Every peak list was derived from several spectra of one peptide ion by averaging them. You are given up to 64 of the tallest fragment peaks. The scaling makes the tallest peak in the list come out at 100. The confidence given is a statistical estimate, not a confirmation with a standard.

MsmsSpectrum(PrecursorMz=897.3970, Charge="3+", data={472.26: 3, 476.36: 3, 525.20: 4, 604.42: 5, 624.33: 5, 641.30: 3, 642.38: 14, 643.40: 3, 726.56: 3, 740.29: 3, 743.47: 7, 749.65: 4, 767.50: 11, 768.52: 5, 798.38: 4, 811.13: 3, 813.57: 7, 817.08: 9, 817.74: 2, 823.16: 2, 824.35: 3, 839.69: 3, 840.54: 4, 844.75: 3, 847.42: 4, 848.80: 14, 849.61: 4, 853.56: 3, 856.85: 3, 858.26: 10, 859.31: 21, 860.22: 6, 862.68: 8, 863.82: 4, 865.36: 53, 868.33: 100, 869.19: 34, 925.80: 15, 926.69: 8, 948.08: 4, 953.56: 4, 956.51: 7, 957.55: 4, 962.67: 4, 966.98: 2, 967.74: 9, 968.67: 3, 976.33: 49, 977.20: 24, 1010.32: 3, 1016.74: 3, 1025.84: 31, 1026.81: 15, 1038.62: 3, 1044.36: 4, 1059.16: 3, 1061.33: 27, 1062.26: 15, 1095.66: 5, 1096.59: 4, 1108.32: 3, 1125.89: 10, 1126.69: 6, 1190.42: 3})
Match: S[Phospho]GSEEAVTDPGEREAGASLYQGLMR
Certainty: toss-up, 50%
Alternative assignments: SGS[Phospho]EEAVTDPGEREAGASLYQGLMR (toss-up, 50%)
The peaks do not settle the modification site.
Peak annotations for the first candidate: 472.26 b5-H3PO4; 476.36 y4; 604.42 y5; 641.30 b6; 642.38 b7-H3PO4; 643.40 b7-H3PO4 M+1; 726.56 y13^2; 740.29 b7; 743.47 b8-H3PO4; 767.50 y6; 768.52 y6 M+1; 817.08 y23-H2O^3; 859.31 y16-H2O^2; 862.68 b17^2 or y7-H2O; 868.33 y16^2; 925.80 y17^2; 956.51 b9; 957.55 b9 M+1; 962.67 b19^2; 967.74 y8; 968.67 y8 M+1; 976.33 y18^2; 1025.84 y19^2; 1038.62 y9; 1059.16 b21-H3PO4^2; 1061.33 y20^2; 1095.66 y10; 1096.59 y10 M+1; 1125.89 y21^2; 1190.42 y22^2

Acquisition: Derived from Plasmodium falciparum. Frag. method: CID. The fragment scans are low resolution (about ±0.5 m/z).